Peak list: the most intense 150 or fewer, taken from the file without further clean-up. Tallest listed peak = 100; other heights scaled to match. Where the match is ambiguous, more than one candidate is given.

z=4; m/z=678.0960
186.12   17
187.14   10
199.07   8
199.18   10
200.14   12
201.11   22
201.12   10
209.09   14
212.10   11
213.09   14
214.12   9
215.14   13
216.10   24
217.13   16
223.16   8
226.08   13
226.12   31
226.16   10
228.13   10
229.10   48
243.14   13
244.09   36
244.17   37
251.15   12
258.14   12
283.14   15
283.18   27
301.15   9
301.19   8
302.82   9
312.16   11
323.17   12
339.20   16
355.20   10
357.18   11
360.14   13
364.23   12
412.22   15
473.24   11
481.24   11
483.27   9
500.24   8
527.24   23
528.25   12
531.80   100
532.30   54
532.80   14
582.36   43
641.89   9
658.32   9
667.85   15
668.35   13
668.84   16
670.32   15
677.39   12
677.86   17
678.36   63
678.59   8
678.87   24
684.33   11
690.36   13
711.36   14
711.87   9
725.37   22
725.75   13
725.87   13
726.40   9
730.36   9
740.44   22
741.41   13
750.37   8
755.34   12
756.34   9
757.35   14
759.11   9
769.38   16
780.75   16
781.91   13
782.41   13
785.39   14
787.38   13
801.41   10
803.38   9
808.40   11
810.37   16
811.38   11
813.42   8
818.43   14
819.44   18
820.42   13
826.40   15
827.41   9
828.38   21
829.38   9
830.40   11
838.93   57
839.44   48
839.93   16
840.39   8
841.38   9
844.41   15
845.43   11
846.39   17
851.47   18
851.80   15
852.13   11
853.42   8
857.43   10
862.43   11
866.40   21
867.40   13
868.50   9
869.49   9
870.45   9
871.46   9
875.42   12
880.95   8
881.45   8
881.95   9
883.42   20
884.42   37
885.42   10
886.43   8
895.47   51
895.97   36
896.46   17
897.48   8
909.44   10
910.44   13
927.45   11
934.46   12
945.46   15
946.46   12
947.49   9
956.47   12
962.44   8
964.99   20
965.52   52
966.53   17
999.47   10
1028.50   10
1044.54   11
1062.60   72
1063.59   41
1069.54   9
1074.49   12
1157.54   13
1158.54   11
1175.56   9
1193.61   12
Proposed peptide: AAASAQTSSAVETLPMMPPQSAPIQPK
Confidence: good, 90%
Modifications: none; Molecular formula: C116H193N31O39S2; Intensity explained: 31%; Bonds covered: 15 of 26; Species: Mus musculus; Neutral mass: 2708.355 Da
Fragment ions: y2+ (244.17) | y5+ (582.36) | y7+ (740.44) | y8+ (868.50) | y9++ (483.27) | y10+ (1062.60) | y10++ (531.80) | y11+ (1193.61) | y13++ (711.36) | y15++ (818.43) | b3+ (214.12) | b4+ (301.15) | b6+ (500.24) | b10+ (846.39) | b11+ (945.46) | b12+ (1074.49) | b13+ (1175.56) | y2-H2O+ (226.16) | y3-NH3+ (355.20) | y8-NH3+ (851.47) | b4-H2O+ (283.14) | b8-H2O+ (670.32) | b9-H2O+ (757.35) | b10-H2O+ (828.38) | b11-H2O+ (927.45) | b13-H2O+ (1157.54) | a3+ (186.12) | internal SAV (258.14) | internal PPQ (323.17) | internal PIQ (339.20) | internal PMM (360.14) | internal PPQSA (481.24) | y10++ isotope (532.30) | y10++ 2nd isotope (532.80) | y13++ isotope (711.87) | b10-H2O+ isotope (829.38) | b11+ isotope (946.46) | y10+ isotope (1063.59) | b13-H2O+ isotope (1158.54)

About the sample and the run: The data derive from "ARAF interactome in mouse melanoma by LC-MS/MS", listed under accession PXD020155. Organism: Mus musculus. The study asks which proteins bind ARAF in NRAS-mutated mouse melanoma cells. Endogenous ARAF was immunoprecipitated from ARAF-only cells (BRAF and CRAF double knockout, 5 replicates) and from control cells with shRNA knockdown of ARAF (4 replicates). The immune complexes were compared by label-free quantitative LC-MS/MS. The digesting enzyme was trypsin. Fragmentation: HCD; instrument: Q Exactive HF-X.